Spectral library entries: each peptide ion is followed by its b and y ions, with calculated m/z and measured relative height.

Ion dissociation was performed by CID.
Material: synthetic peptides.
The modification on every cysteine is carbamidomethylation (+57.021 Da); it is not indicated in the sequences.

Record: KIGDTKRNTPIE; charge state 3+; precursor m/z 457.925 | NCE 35
148.0604	18	y1
261.1445	3	y2
358.1973	9	y3
365.1981	13	y6++
400.2429	62	b7++
414.2347	42	b4
429.2456	3	y7++
479.7694	97	y8++
507.7882	14	b9++
556.3146	6	b10++
565.7936	33	y10++
573.2878	3	y5
612.8566	100	b11++
622.3357	68	y11++
729.3890	3	y6

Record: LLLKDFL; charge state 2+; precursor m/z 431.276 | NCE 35
132.1019	1	y1
227.1754	38	b2
340.2595	3	b3
374.7338	1	y6++
522.2922	6	y4
635.3763	100	y5
730.4498	9	b6
748.4603	4	y6

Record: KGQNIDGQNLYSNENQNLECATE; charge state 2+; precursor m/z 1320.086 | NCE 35
480.1759	8	y4
541.3093	8	b5
609.2184	7	y5
656.3362	29	b6
713.3577	4	b7
716.8444	1	b13++
722.3026	6	y6
836.3455	9	y7
838.3871	1	b15++
841.4163	17	b8
902.4164	2	b16++
955.4592	16	b9
959.4379	3	b17++
964.4041	8	y8
1015.9799	5	b18++
1068.5432	56	b10
1078.4470	15	y9
1080.5012	17	b19++
1160.5166	24	b20++
1196.0352	30	b21++
1207.4895	10	y10
1231.6066	100	b11
1246.5590	34	b22++
1408.5645	41	y12
1432.6815	17	b13
1561.7241	26	b14
1571.6278	28	y13
1675.7671	15	b15
1684.7119	8	y14
1798.7549	9	y15
1803.8257	22	b16
1917.8685	12	b17
1926.8134	1	y16
1983.8348	14	y17

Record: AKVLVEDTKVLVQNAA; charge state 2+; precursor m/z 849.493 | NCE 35
275.1350	2	y3
299.2078	3	b3
403.1936	9	y4
412.2918	7	b4
502.2620	8	y5
511.3603	15	b5
598.8661	2	b11++
615.3461	5	y6
640.4028	11	b6
648.4003	4	b12++
712.4296	20	b13++
714.4145	6	y7
755.4298	27	b7
769.4510	25	b14++
804.9696	100	b15++
813.9749	4	y15++
842.5094	1	y8
856.4775	4	b8
943.5571	21	y9
984.5724	13	b9
1058.5841	13	y10
1083.6409	23	b10
1187.6266	24	y11
1196.7249	44	b11
1286.6951	14	y12
1295.7933	57	b12
1399.7792	8	y13
1423.8519	11	b13
1498.8475	5	y14

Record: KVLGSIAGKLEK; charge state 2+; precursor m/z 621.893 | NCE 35
228.1707	6	b2
276.1554	8	y2
323.2001	9	y6++
335.2183	1	b7++
341.2547	9	b3
379.7422	4	y7++
389.2395	10	y3
398.2762	6	b4
423.2582	2	y8++
427.7766	4	b9++
451.7689	7	y9++
484.3186	6	b10++
485.3082	6	b5
508.3109	39	y10++
517.3344	5	y4
548.8398	31	b11++
557.8452	100	y11++
574.3559	23	y5
598.3923	18	b6
645.3930	23	y6
669.4294	12	b7
726.4509	5	b8
758.4771	14	y7
845.5091	12	y8
854.5458	19	b9
902.5306	54	y9
967.6299	17	b10
1015.6146	88	y10
1096.6725	28	b11
1114.6830	26	y11

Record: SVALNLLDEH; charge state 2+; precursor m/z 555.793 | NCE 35
187.1077	18	b2
258.1448	23	b3
285.1194	5	y2
371.2289	14	b4
400.1463	54	y3
427.2243	1	y7++
462.7429	29	y8++
485.2718	7	b5
512.2771	2	y9++
513.2303	45	y4
598.3559	12	b6
626.3144	22	y5
711.4399	13	b7
740.3574	62	y6
826.4669	5	b8
853.4414	26	y7
924.4785	100	y8
955.5095	2	b9

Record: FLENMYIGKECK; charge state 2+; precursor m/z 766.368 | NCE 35
261.1598	12	b2
307.1435	18	y2
436.1860	12	y3
504.2453	6	b4
514.7488	6	y8++
564.2810	12	y4
571.7703	18	y9++
621.3025	100	y5
635.2858	18	b5
636.2916	47	y10++
692.8336	24	y11++
693.3151	18	b11++
734.3865	88	y6
798.3491	12	b6
897.4499	71	y7
911.4332	12	b7
1028.4904	29	y8
1142.5333	29	y9
1225.5922	24	b10
1271.5759	29	y10
1385.6228	12	b11

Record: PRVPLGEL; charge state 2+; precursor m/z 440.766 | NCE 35
132.1019	5	y1
225.6448	2	b4++
254.1611	7	b2
261.1445	2	y2
282.1868	2	b5++
310.6976	3	b6++
318.1660	5	y3
353.2296	13	b3
375.2189	100	b7++
528.3028	11	y5
563.3664	23	b5
620.3879	12	b6
627.3712	5	y6
749.4304	40	b7
783.4723	4	y7

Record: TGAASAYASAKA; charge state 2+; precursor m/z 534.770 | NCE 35
159.0764	6	b2
218.1499	6	y2
230.1135	20	b3
289.1870	7	y3
301.1506	19	b4
341.1819	1	y7++
376.2191	21	y4
388.1827	12	b5
420.2165	5	y9++
447.2562	22	y5
455.7351	8	y10++
459.2198	16	b6
484.2458	16	y11++
490.2458	100	b11++
610.3195	48	y6
622.2831	19	b7
681.3566	33	y7
693.3203	23	b8
768.3887	61	y8
780.3522	17	b9
839.4258	35	y9
851.3893	29	b10
910.4629	16	y10
967.4843	2	y11
979.4843	2	b11

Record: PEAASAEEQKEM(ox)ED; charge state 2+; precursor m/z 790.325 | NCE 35
227.1026	6	b2
263.0874	3	y2
298.1397	40	b3
369.1768	28	b4
410.1228	17	y3
456.2089	14	b5
521.2460	4	b10++
527.2460	14	b6
539.1653	7	y4
585.7673	9	b11++
606.2402	1	y10++
641.7588	5	y11++
656.2886	44	b7
659.2850	56	b12++
667.2603	55	y5
677.2773	6	y12++
723.8063	100	b13++
741.7986	4	y13++
795.3189	4	y6
913.3898	43	b9
924.3615	48	y7
1041.4847	31	b10
1053.4041	55	y8
1124.4412	47	y9
1170.5273	33	b11
1211.4733	59	y10
1282.5104	24	y11
1317.5627	11	b12
1353.5475	37	y12
1482.5901	2	y13

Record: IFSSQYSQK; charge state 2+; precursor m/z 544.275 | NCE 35
261.1598	25	b2
348.1918	5	b3
362.2034	6	y3
414.1983	2	y7++
487.7325	6	y8++
525.2667	9	y4
563.2824	2	b5
653.3253	4	y5
726.3457	4	b6
740.3574	11	y6
813.3777	1	b7
827.3893	100	y7
941.4363	4	b8
974.4578	5	y8

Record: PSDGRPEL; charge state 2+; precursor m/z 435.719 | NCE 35
132.1019	3	y1
185.0921	23	b2
300.1190	11	b3
305.6508	2	b6++
357.1405	1	b4
358.1973	14	y3
370.1721	35	b7++
387.1931	2	y7++
513.2416	13	b5
514.2984	5	y4
571.3198	34	y5
610.2944	2	b6
686.3468	97	y6
739.3369	5	b7
773.3788	100	y7

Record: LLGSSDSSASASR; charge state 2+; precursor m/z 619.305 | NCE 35
227.1754	15	b2
262.1510	4	y2
284.1969	5	b3
333.1881	7	y3
371.2289	9	b4
420.2201	15	y4
434.1938	3	y9++
458.2609	4	b5
491.2572	13	y5
506.2205	15	y11++
562.7626	27	y12++
573.2878	19	b6
578.2892	23	y6
660.3199	7	b7
665.3213	23	y7
747.3519	5	b8
780.3483	19	y8
818.3890	8	b9
867.3802	30	y9
905.4211	4	b10
954.4123	12	y10
976.4582	5	b11
1011.4338	100	y11
1063.4902	2	b12
1124.5178	1	y12